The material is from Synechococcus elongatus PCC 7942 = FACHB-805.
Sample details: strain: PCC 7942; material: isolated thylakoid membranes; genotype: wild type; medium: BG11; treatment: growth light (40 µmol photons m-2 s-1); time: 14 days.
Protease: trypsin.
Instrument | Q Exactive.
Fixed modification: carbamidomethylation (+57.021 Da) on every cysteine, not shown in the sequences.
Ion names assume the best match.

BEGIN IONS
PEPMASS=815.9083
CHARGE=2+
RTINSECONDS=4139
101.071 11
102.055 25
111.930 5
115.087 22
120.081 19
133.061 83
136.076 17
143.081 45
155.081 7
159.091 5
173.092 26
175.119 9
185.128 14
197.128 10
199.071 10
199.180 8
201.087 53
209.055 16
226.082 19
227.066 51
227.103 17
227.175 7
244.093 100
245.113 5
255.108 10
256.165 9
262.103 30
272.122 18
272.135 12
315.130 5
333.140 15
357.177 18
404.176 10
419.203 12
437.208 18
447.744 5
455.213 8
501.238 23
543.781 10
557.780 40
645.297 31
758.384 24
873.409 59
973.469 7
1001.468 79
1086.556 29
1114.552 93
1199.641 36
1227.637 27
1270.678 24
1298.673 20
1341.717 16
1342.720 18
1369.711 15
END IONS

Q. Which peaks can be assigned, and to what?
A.
244.09 → y2-H2O
1114.55 → b9
133.06 → y1
1001.47 → b8
873.41 → b7
201.09 → internal AE
143.08 → internal AA
557.78 → b9²⁺
1199.64 → a10
645.30 → b5
262.10 → y2
1086.56 → a9
1227.64 → b10
173.09 → internal AE-CO
102.06 → imm. E
1270.68 → a11
758.38 → b6
501.24 → b8²⁺
115.09 → internal AA-CO
1298.67 → b11
120.08 → imm. F
272.12 → internal AAE
437.21 → b7²⁺
357.18 → internal LDQ
1342.72 → a12+i
227.10 → internal PE
1341.72 → a12
333.14 → y3
1369.71 → b12
185.13 → internal IA
419.20 → b3
272.14 → b2
101.07 → imm. Q
404.18 → y4
255.11 → b2-NH3
256.17 → internal IAA
199.18 → internal LI-CO
455.21 → internal PELD
973.47 → a8
227.18 → internal LI
315.13 → y3-H2O

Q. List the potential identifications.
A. DRFPELDQLIAAEN [0.99]

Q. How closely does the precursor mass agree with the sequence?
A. The theoretical value, m/z 815.9072, yields a relative error of +1.3 ppm.